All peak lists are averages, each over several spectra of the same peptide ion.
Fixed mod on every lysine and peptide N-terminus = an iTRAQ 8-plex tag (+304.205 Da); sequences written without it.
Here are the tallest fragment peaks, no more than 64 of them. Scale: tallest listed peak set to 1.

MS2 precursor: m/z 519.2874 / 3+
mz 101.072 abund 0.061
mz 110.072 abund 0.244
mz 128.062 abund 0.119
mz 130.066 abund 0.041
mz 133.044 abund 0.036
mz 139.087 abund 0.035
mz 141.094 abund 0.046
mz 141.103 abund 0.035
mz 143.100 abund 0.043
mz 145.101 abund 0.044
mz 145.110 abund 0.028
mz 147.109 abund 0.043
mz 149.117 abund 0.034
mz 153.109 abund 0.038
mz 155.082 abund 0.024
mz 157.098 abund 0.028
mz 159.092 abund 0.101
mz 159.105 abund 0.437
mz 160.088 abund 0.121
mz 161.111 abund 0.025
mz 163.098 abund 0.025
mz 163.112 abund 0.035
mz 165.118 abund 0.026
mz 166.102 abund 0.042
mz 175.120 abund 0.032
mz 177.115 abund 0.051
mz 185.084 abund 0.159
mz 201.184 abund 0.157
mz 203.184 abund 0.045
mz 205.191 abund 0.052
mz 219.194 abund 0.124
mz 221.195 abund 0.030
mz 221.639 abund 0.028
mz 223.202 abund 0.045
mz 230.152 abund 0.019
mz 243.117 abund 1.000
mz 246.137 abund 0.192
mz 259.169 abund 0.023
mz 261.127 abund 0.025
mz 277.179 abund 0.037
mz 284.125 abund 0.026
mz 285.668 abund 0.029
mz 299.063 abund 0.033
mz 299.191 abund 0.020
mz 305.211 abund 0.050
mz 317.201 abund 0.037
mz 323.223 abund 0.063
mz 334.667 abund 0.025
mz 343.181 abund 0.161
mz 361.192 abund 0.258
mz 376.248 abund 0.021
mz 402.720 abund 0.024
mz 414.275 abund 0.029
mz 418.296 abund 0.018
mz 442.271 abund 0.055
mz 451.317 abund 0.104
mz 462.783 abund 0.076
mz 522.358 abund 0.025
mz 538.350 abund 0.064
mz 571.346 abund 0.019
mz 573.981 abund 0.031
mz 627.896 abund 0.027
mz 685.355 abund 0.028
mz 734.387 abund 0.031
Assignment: HQDFWSK
Chance of being right: 98%
Modified residues: only the fixed ones; Theoretical neutral mass: 1554.8404 Da; Intensity explained: 20%; Protein: Universal stress protein A (uspA, P0AED0); Protein's organism: Escherichia coli
Peak assignments: y1 at 451.317, y2 at 538.350, b1 at 442.271, b1 2+ at 221.639, b2 2+ at 285.668, b3 at 685.355, b3 2+ at 343.181, b3-NH3 2+ at 334.667, a1 at 414.275, imm Q at 101.072, imm H at 110.072, imm W at 159.092, whole tag at 305.211

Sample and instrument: The analysed material came from Escherichia coli. The method of fragmentation was HCD.